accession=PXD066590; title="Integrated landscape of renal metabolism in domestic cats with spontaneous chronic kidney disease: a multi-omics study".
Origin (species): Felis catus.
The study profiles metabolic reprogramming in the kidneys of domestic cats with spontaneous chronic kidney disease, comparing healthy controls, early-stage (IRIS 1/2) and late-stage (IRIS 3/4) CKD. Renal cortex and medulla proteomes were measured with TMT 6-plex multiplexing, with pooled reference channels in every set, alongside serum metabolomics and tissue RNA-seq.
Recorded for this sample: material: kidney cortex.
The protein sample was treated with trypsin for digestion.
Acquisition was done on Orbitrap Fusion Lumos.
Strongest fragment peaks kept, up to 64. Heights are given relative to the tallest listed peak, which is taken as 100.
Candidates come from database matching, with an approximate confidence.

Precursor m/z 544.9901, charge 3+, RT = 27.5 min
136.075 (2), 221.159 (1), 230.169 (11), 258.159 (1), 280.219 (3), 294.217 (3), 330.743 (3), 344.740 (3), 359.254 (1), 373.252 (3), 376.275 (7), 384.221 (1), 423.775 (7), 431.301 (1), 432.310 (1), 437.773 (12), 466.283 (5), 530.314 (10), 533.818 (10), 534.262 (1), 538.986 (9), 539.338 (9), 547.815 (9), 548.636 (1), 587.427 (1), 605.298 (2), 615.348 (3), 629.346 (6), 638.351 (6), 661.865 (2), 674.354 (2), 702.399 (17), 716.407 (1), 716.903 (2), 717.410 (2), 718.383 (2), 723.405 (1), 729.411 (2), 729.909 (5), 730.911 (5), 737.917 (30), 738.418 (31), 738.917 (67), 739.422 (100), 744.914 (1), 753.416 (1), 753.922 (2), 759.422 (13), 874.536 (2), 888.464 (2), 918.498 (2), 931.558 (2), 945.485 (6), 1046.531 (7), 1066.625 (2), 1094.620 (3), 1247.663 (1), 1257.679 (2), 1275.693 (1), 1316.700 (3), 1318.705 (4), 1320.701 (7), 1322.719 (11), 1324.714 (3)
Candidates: {"[TMT6plex]-K[TMT6plex]TGEGYYK[TMT6plex]": 0.99}
PTMs: a TMT 6/10/11-plex tag on the N-terminus, a TMT 6/10/11-plex tag on K1 and a TMT 6/10/11-plex tag on K8 | Theoretical neutral mass: 1631.9491 Da | Error: -0.4 ppm | Matched intensity: 28% | Backbone bonds with an ion: 7 of 7 | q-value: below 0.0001 | Species: Felis catus | Order taken from the database: none
Fragment ions:
  376.28 y1+
  539.34 y2+
  702.40 y3+
  759.42 y4+
  888.46 y5+
  945.49 y6+
  1046.53 y7+
  587.43 b1+
  294.22 b1++
  344.74 b2++
  373.25 b3++
  874.54 b4+
  437.77 b4++
  931.56 b5+
  466.28 b5++
  1094.62 b6+
  547.82 b6++
  1257.68 b7+
  629.35 b7++
  1066.63 a6+
  538.99 parent-H2O+++
  136.08 imm Y
  230.17 tag ion